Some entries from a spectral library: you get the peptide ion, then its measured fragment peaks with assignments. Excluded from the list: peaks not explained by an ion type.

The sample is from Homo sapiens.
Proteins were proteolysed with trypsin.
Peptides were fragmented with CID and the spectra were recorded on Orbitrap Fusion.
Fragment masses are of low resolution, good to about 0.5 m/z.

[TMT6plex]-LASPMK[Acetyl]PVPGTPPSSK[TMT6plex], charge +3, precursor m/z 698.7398
372.73 31 (y5^2), 376.38 29 (y1), 450.35 38 (b6^2), 473.32 10 (a3), 500.43 100 (y8^2), 548.40 78 (b8^2), 598.51 30 (b4 or y10^2), 647.36 9 (y4), 675.97 77 (b11^2), 683.59 17 (y11^2),
744.34 56 (y5), 745.53 19 (y5 isotope), 899.47 44 (b6), 900.54 9 (b6 isotope), 999.68 48 (y8), 1095.69 58 (b8), 1096.81 15 (b8 isotope), 1195.75 6 (y10), 1350.90 10 (b11)
Probability: 99%